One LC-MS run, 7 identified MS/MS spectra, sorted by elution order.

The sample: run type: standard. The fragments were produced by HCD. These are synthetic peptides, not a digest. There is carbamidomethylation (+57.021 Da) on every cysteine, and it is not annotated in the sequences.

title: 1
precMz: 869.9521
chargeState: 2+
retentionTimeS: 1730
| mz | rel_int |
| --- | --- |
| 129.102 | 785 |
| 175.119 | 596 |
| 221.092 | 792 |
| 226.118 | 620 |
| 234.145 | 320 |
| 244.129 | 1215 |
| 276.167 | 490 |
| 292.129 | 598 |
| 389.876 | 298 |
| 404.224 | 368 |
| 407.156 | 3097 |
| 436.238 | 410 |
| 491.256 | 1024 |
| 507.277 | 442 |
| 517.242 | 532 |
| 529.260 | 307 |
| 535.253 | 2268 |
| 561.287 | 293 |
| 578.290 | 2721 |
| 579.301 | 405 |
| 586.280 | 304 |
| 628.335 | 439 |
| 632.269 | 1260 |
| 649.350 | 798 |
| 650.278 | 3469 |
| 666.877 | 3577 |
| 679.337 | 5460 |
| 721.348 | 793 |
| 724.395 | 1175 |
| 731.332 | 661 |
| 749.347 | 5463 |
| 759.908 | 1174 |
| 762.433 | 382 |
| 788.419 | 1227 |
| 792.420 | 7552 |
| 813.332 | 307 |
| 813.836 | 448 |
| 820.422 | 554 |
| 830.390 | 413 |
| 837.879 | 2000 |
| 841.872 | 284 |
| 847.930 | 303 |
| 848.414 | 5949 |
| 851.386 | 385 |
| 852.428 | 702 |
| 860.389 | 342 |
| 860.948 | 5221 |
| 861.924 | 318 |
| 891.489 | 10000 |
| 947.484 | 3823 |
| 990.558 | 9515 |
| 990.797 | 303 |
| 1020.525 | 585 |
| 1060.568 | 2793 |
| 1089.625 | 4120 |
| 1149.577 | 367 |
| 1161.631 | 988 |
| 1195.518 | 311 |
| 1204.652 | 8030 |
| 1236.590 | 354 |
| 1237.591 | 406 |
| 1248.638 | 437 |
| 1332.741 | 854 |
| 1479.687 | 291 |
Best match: YGADKDVVVLTSSQTR, probability 99%
Mods: none | Monoisotopic mass: 1737.8897 Da | Matched intensity: 87% | Order not fixed by the main ion series: none
Assignments:
ion	m/z
y1	175.119
b2	221.092
int(DK)	244.129
y2	276.167
b3	292.129
y3	404.224
b4	407.156
y4	491.256
b5-H2O	517.242
b5	535.253
y5	578.290
b6-H2O	632.269
b6	650.278
y12^2	666.877
y6	679.337
a7	721.348
y13^2	724.395
b7-H2O	731.332
b7	749.347
y14^2	759.908
y15^2	788.419
y7	792.420
a8	820.422
b8	848.414
precursor-H2O^2	860.948
y8	891.489
b9	947.484
y9	990.558
b10	1060.568
y10	1089.625
y11	1204.652
b12	1248.638
y12	1332.741
Probably co-isolated: EEENSEEELAAATTSK (2+, m/z 869.39): y2 234.145, y4 436.238, y5 507.277, y7 649.350, y8 762.433, y10 1020.525, y12 1236.590, y14 1479.687

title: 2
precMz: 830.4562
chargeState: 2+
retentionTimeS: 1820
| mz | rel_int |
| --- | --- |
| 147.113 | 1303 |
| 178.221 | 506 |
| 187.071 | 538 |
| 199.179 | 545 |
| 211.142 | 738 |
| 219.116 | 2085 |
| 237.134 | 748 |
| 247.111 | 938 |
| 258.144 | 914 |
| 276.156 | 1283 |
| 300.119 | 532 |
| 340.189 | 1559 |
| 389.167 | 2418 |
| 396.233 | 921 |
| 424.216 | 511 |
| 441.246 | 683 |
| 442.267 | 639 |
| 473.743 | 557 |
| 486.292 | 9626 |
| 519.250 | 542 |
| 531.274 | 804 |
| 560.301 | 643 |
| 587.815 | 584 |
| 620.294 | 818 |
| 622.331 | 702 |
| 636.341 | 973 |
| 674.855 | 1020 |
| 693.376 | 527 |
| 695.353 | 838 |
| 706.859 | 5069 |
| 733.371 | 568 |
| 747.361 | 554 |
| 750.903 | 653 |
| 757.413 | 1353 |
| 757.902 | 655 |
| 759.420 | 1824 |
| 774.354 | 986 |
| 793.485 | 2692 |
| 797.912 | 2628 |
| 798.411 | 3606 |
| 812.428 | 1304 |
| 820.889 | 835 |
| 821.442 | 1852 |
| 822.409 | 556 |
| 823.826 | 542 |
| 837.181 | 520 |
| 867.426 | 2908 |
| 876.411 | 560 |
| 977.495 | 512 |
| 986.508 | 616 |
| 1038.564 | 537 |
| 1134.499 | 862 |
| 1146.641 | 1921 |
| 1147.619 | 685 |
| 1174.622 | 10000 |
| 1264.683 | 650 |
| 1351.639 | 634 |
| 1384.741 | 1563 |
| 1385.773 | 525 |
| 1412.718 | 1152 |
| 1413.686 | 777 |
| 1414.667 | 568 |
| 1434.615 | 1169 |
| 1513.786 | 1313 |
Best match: AAPRPEASSPPLPLEK, probability 99%
Mods: none | Monoisotopic mass: 1658.8992 Da | Matched intensity: 52% | Order not fixed by the main ion series: P3-R4, P5-E6
Assignments:
ion	m/z
y1	147.113
int(PL)	211.142
y2-H2O	258.144
y2	276.156
int(PLE)	340.189
b4	396.233
b10-H2O^2	473.743
y4	486.292
b11^2	531.274
b12^2	587.815
b6	622.331
b13^2	636.341
b7	693.376
y14-NH3^2	750.903
b15^2	757.413
y14^2	759.420
y7	793.485
precursor-H2O^2	821.442
b9	867.426
y10	1038.564
b12	1174.622
y12	1264.683
b14	1384.741
b15	1513.786

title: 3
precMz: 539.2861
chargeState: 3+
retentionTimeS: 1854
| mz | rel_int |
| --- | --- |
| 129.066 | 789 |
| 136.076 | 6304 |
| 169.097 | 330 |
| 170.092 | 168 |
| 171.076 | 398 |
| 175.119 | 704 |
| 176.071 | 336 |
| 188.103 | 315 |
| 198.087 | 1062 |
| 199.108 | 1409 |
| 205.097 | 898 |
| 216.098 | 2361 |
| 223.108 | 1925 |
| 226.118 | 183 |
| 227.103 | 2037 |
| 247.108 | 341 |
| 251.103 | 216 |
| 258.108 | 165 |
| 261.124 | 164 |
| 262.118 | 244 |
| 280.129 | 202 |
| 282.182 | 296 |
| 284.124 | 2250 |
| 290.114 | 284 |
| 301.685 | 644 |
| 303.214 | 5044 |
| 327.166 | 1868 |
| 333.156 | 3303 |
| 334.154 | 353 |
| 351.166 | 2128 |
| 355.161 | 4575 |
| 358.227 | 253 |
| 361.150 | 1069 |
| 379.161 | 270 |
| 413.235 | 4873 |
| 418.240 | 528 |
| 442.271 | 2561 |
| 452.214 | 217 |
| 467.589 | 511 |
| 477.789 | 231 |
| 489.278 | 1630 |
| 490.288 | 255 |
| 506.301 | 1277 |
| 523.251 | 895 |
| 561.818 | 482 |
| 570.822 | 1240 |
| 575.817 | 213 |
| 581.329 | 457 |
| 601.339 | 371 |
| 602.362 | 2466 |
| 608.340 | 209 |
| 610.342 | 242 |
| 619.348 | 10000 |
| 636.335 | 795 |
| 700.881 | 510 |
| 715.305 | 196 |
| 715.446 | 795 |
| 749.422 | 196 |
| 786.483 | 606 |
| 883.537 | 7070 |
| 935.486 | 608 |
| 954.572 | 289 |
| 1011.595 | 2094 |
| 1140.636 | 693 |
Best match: AGSYPEGAPAILADKR, probability 99%
Mods: none | Monoisotopic mass: 1614.8366 Da | Matched intensity: 81% | Order not fixed by the main ion series: A1-G2
Assignments:
ion	m/z
b2	129.066
Imm-Y	136.076
int(AP)	169.097
y1	175.119
a3	188.103
b3-H2O	198.087
int(PE-CO)	199.108
b3	216.098
int(SY-CO)	223.108
int(GAP)	226.118
int(PE)	227.103
int(SY)	251.103
int(EGA)	258.108
int(YP)	261.124
int(PAI)	282.182
int(PEG)	284.124
y5^2	301.685
y2	303.214
a4	351.166
int(PEGA)	355.161
y6^2	358.227
b4-H2O	361.150
b4	379.161
y3	418.240
y8^2	442.271
int(PEGAP)	452.214
y13^3	467.589
y9^2	477.789
y4	489.278
y10^2	506.301
int(PEGAPA)	523.251
y11-H2O^2	561.818
y11^2	570.822
int(PAILAD)	581.329
y5	602.362
y12-H2O^2	610.342
y12^2	619.348
y13^2	700.881
b8-H2O	715.305
y6	715.446
y7	786.483
y8	883.537
y9	954.572
y10	1011.595
y11	1140.636

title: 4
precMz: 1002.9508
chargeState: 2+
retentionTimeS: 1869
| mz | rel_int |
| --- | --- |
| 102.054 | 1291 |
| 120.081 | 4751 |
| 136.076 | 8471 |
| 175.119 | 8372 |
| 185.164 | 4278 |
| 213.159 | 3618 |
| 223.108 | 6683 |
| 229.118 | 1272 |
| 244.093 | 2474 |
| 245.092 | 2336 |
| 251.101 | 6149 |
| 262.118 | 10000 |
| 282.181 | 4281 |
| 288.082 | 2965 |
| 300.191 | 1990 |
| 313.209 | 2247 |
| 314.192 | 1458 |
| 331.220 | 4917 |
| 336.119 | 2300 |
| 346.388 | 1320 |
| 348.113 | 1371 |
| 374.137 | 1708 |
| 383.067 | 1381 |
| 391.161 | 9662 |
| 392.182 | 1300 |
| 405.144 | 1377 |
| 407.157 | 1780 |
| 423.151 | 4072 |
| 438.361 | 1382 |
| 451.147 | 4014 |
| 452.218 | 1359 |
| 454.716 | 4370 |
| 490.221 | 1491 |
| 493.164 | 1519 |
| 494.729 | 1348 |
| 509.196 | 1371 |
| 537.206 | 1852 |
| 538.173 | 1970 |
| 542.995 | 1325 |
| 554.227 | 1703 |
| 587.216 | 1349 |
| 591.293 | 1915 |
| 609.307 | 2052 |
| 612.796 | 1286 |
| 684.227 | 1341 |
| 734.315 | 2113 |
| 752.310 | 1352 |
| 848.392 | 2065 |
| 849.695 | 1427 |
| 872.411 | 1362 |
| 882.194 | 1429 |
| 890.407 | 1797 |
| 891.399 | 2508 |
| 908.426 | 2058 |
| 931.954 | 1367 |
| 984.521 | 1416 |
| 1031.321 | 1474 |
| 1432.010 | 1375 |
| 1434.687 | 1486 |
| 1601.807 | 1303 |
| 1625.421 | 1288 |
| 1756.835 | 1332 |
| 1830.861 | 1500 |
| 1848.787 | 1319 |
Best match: FNEYVEVTDSPDYDRR, probability 90%
Mods: none | Monoisotopic mass: 2003.8861 Da | Matched intensity: 47% | Order not fixed by the main ion series: F1-N2, V5-D9, S10-D12, Y13-D14
Assignments:
ion	m/z
Imm-E	102.054
Imm-F	120.081
Imm-Y	136.076
y1	175.119
int(VE)	229.118
int(NE)	244.093
b2-NH3	245.092
b2	262.118
y2-H2O	313.209
y2-NH3	314.192
y2	331.220
b3-NH3	374.137
b3	391.161
int(EYV)	392.182
int(NEY)	407.157
b4-NH3	537.206
b4	554.227
y4-H2O	591.293
y4	609.307
y14^2	872.411
y7-H2O	890.407
y7-NH3	891.399
y7	908.426

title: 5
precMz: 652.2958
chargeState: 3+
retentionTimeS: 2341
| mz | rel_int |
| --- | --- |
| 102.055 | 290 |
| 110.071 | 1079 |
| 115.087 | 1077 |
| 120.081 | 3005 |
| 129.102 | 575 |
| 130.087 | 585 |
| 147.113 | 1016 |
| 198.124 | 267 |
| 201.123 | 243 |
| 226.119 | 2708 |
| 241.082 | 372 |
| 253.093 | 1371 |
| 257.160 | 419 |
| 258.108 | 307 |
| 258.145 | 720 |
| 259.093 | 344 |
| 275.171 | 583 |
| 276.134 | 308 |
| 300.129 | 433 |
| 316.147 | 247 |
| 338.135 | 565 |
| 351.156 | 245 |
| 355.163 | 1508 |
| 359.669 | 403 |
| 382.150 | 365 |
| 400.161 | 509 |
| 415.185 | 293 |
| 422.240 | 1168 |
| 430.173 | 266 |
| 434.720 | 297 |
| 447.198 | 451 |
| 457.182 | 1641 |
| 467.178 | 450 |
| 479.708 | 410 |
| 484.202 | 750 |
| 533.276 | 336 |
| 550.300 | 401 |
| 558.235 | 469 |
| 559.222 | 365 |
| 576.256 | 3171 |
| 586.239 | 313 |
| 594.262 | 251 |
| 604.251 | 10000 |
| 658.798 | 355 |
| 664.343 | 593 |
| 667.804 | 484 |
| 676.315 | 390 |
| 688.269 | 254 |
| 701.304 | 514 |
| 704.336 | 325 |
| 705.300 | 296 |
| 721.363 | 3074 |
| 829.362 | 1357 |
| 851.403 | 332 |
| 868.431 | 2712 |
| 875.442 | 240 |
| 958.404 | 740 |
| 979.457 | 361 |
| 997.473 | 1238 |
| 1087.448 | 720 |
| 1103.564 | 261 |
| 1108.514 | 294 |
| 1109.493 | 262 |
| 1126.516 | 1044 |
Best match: HDFGFPQEEFGNQFQK, probability 99%
Mods: none | Monoisotopic mass: 1953.8646 Da | Matched intensity: 90% | Order not fixed by the main ion series: H1-D2
Assignments:
ion	m/z
Imm-E	102.055
Imm-H	110.071
Imm-F	120.081
y1-H2O	129.102
y1-NH3	130.087
y1	147.113
int(PQ-CO)	198.124
int(PQ)	226.119
int(EE-H2O)	241.082
b2	253.093
y2-H2O	257.160
int(QE)	258.108
y2-NH3	258.145
int(EE)	259.093
y2	275.171
int(QF)	276.134
int(GNQ)	300.129
b6^2	351.156
int(PQE)	355.163
b3-H2O	382.150
b3	400.161
b7^2	415.185
y3	422.240
y7^2	434.720
int(FGNQ)	447.198
b4	457.182
b8^2	479.708
int(PQEE)	484.202
y4-NH3	533.276
y4	550.300
a5	576.256
b5-H2O	586.239
b5	604.251
y5	664.343
y11-NH3^2	667.804
y11^2	676.315
b6	701.304
y6-NH3	704.336
y6	721.363
b7	829.362
y7-NH3	851.403
y7	868.431
b8	958.404
y8-H2O	979.457
y8	997.473
b9	1087.448
y9-H2O	1108.514
y9-NH3	1109.493
y9	1126.516

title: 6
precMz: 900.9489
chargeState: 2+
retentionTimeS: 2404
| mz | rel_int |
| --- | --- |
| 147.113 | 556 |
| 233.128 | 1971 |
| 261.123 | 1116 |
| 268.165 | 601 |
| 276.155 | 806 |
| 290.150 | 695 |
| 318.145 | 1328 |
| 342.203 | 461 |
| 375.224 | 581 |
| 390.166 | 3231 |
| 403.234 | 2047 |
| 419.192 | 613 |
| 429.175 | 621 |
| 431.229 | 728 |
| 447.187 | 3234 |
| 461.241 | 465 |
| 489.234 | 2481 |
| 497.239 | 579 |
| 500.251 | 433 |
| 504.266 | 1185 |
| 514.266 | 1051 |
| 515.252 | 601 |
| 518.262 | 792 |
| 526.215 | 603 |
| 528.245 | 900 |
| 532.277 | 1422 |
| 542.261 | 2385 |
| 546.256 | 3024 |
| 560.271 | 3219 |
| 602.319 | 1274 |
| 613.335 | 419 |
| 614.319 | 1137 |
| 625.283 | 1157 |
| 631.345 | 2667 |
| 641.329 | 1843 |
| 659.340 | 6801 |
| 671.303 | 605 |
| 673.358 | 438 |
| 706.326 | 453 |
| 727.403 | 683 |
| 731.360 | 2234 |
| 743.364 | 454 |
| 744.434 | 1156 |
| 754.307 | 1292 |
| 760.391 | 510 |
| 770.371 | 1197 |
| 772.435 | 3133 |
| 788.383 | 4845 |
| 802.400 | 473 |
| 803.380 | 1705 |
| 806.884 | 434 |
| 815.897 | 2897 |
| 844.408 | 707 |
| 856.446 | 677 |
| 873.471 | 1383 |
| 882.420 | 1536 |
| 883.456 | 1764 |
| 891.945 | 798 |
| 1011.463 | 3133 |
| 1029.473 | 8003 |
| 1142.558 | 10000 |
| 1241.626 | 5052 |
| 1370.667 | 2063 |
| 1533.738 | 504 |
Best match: IGPYEVLEPPSDEVEK, probability 99%
Mods: none | Monoisotopic mass: 1799.8829 Da | Matched intensity: 75% | Order not fixed by the main ion series: E8-P9, S11-D12
Assignments:
ion	m/z
y1	147.113
int(PY-CO)	233.128
int(PY)	261.123
b3	268.165
y2	276.155
int(GPY)	318.145
int(EVL)	342.203
y3	375.224
int(PYE)	390.166
a4	403.234
b4	431.229
int(GPYE)	447.187
int(PYEV)	489.234
y4	504.266
int(PPSDE)	526.215
a5	532.277
b5-H2O	542.261
b5	560.271
int(PYEVL)	602.319
int(PPSDEV)	625.283
a6	631.345
b6-H2O	641.329
b6	659.340
y6	706.326
int(PYEVLE)	731.360
y7	803.380
y14-H2O^2	806.884
y14^2	815.897
y15^2	844.408
y8-H2O	882.420
b8-H2O	883.456
precursor-H2O^2	891.945
y9-H2O	1011.463
y9	1029.473
y10	1142.558
y11	1241.626
y12	1370.667
y13	1533.738

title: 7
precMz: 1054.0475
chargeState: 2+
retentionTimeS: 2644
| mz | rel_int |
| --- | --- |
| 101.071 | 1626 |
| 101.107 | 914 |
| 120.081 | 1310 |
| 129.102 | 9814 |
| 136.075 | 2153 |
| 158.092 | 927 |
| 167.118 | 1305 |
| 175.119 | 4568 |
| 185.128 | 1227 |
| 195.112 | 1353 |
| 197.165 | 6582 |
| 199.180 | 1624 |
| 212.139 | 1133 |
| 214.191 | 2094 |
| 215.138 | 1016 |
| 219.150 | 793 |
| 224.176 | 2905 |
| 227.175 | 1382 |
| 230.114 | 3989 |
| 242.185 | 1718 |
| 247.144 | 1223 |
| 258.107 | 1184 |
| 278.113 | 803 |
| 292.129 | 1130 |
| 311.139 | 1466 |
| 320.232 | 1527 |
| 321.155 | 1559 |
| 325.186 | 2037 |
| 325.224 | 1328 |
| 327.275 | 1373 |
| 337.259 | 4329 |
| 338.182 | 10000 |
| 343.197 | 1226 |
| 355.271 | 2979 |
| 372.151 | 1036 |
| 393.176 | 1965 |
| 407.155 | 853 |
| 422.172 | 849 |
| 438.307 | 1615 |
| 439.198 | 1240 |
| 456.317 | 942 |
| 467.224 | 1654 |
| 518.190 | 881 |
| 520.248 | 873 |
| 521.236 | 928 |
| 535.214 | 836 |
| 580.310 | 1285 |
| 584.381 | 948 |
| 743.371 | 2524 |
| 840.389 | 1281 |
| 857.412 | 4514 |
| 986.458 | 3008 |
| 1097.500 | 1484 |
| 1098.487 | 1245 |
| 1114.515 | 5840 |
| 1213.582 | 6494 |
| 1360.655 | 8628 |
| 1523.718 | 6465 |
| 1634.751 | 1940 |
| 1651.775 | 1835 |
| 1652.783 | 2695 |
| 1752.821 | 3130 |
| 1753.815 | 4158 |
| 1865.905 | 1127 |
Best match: KLLTQYFVQENYLEYR, probability 99%
Mods: none | Monoisotopic mass: 2106.0786 Da | Matched intensity: 80% | Order not fixed by the main ion series: K1-L2
Assignments:
ion	m/z
Imm-Q	101.071
a1	101.107
Imm-F	120.081
Imm-Y	136.075
y1-NH3	158.092
y1	175.119
int(LL-CO)	199.180
a2	214.191
int(LT)	215.138
int(FV-CO)	219.150
b2-H2O	224.176
int(LL)	227.175
int(TQ)	230.114
b2	242.185
int(FV)	247.144
int(QE)	258.107
int(NY)	278.113
int(QY)	292.129
int(YF)	311.139
y2-NH3	321.155
int(LTQ-H2O)	325.186
a3	327.275
b3-H2O	337.259
y2	338.182
int(LTQ)	343.197
b3	355.271
int(QEN)	372.151
int(TQY)	393.176
int(ENY)	407.155
b4-H2O	438.307
int(QYF)	439.198
b4	456.317
y3	467.224
int(QENY)	535.214
y4	580.310
b5	584.381
y5	743.371
y6-NH3	840.389
y6	857.412
y7	986.458
y8	1114.515
y9	1213.582
y10	1360.655
y11	1523.718
y12-NH3	1634.751
y12	1651.775
y12 iso1	1652.783
y13	1752.821
y13 iso1	1753.815
y14	1865.905